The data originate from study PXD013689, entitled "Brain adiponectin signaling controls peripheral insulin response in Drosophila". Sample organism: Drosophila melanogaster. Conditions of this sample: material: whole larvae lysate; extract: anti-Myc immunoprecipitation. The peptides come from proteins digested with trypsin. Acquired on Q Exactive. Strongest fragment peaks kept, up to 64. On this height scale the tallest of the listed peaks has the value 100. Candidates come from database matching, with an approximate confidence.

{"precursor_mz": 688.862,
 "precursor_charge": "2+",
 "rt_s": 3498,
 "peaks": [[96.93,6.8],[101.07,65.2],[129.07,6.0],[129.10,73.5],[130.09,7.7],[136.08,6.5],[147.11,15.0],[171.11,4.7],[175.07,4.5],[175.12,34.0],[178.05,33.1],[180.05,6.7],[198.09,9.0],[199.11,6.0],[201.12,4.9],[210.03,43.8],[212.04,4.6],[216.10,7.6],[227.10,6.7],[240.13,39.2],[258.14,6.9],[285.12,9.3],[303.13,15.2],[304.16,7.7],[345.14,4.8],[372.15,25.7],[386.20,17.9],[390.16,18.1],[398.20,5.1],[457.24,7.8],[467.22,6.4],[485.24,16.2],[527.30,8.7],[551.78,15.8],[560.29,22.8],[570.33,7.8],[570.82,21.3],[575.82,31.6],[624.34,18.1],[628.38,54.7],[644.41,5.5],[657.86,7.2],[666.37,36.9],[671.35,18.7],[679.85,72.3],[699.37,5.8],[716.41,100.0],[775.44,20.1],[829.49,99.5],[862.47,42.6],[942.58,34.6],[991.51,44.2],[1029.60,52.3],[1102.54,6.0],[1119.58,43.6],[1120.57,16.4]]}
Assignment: EKQESFPKVER
Confidence in the match: 0.99
PTMs: none
Elemental formula: C60H97N17O20
Theoretical neutral mass: 1375.7096 Da
Bonds covered: 8 of 10
Protein: IP13321p (Dmel\CG15784, Q9W4C1)
Position in protein: 510-520
Taxon: Drosophila melanogaster
Fragment annotation:
m/z 175.12: y_1
m/z 304.16: y_2
m/z 628.38: y_5
m/z 775.44: y_6
m/z 862.47: y_7
m/z 991.51: y_8
m/z 1119.58: y_9
m/z 560.29: y_9^2
m/z 624.34: y_10^2
m/z 258.14: b_2
m/z 386.20: b_3
m/z 1102.54: y_9-NH3
m/z 551.78: y_9-NH3^2
m/z 240.13: b_2-H2O
m/z 679.85: precursor-H2O^2
m/z 345.14: int(QES)
m/z 101.07: immonium Q